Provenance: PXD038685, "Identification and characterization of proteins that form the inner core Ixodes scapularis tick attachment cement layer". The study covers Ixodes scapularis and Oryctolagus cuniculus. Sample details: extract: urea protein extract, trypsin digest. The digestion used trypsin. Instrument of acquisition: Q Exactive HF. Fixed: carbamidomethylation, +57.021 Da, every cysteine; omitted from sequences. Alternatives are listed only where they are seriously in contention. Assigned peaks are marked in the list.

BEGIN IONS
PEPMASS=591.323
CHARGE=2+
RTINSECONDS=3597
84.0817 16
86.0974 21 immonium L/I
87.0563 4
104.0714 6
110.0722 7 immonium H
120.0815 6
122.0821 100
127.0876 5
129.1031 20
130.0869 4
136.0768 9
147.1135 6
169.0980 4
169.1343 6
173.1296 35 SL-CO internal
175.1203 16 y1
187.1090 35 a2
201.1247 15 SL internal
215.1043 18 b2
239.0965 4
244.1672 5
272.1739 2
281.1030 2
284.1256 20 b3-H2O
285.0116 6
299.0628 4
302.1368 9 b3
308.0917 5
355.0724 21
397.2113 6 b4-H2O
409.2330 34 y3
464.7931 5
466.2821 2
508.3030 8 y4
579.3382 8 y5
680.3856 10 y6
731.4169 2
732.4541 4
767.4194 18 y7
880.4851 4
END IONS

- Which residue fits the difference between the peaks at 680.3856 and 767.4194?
  Gap 87.0338: serine (S), residue mass 87.0320.

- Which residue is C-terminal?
  R (arginine).

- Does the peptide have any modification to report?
  No, none to report.

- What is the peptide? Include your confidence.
  DVSLSTAVPHR
Assignment confidence: 99%

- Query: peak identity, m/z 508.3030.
  mz=508.3030; ion=y4; description=the last 4 residues (VPHR), charge 1+